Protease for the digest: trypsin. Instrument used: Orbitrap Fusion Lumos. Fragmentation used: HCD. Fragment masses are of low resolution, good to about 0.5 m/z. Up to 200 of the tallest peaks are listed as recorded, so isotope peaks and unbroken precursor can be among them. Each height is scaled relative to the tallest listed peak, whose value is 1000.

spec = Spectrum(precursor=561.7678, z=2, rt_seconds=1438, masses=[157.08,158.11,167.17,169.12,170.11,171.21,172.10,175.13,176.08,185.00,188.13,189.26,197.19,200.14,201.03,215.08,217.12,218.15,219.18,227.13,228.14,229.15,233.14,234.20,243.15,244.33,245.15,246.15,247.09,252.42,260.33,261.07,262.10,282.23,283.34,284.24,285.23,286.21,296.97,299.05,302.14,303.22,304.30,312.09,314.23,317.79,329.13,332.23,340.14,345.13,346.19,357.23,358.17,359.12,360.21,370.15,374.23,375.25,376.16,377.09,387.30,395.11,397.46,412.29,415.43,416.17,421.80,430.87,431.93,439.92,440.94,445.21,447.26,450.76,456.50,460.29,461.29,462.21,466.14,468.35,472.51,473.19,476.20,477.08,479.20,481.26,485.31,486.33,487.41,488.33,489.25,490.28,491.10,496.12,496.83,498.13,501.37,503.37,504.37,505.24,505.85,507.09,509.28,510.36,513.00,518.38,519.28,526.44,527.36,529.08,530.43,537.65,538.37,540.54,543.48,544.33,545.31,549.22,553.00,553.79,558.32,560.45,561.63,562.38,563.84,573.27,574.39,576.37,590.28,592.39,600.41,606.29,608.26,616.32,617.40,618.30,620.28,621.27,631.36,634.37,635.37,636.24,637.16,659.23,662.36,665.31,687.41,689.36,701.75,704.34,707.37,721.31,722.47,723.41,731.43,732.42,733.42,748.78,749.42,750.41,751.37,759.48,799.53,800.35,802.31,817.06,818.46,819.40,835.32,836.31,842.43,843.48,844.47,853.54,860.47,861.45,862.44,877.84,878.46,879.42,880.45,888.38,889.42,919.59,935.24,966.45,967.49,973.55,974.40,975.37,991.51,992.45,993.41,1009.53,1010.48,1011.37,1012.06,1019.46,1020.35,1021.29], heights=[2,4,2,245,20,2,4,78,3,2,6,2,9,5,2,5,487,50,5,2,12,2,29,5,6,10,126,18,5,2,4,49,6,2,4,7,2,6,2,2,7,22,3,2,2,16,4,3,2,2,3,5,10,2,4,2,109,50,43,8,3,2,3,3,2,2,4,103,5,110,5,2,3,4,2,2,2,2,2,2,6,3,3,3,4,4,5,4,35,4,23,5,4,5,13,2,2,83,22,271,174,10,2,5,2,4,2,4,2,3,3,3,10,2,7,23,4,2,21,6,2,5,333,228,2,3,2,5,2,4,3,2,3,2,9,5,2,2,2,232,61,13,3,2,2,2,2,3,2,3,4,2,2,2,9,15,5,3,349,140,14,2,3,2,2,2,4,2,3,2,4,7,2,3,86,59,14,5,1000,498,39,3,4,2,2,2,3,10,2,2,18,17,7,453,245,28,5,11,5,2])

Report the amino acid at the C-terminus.
That is arginine (R).

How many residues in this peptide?
9 residues.

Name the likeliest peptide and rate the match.
IMEDMEAKR
Est. probability: 0.99
Other candidates: none in contention

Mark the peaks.
y1 (175.13); a2 (217.12); b2 (245.15); y2 (303.22); b3 or y3 (374.23); y7-H2O++ (430.87); y7++ (439.92); b4 (489.25); b4 M+1 (490.28); y4 (503.37); y4 M+1 (504.37); y8++ (505.24); p-H2O++ (553.00); y5 (634.37); y5 M+1 (635.37); y6 (749.42); y6 M+1 (750.41); y7-H2O (860.47); y7 (878.46); y7 M+1 (879.42); y8 (1009.53); y8 M+1 (1010.48)